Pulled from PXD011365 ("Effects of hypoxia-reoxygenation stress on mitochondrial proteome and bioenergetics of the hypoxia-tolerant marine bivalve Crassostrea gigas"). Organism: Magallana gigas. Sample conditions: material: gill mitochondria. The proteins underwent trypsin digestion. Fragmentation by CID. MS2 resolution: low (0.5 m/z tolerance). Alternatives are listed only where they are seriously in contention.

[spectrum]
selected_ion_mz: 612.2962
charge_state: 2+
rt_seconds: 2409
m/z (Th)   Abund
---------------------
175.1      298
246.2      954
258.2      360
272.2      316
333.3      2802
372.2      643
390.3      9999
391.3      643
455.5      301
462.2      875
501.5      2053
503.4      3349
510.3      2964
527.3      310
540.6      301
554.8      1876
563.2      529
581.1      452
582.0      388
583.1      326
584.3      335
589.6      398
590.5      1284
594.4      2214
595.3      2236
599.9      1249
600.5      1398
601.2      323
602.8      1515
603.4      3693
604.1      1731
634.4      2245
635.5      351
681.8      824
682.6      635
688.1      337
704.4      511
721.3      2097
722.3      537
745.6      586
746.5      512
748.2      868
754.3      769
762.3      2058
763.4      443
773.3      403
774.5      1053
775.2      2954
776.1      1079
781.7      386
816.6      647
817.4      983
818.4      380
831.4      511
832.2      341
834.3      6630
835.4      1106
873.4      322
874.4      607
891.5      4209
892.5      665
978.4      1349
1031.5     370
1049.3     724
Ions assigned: 175.1 = y1 +R, 246.2 = y2 +A, 390.3 = y4 +GS, 503.4 = y5 +I, 634.4 = y6 +M, 762.3 = y7 +Q, 891.5 = y8 +E, 510.3 = y9^2 +Q, 462.2 = b4, 721.3 = b6 +QM, 834.3 = b7 +I, 978.4 = b9 +GS, 372.2 = y4-18, 501.5 = y9-18^2, 704.4 = b6-17, 816.6 = b7-18, 817.4 = b7-17, 1031.5 = b10-18, 333.3 = y3 or b3, 603.4 = prec-18^2, 391.3 = y4+i, 635.5 = y6+i, 722.3 = b6+i, 763.4 = y7+i, 818.4 = b7-17+i, 835.4 = b7+i, 892.5 = y8+i
Rank 1: GFQEQMIGSAR 99%
Modified residues: none; Precursor mass error: +1.1 ppm; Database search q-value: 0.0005; Measured neutral mass: 1222.578 Da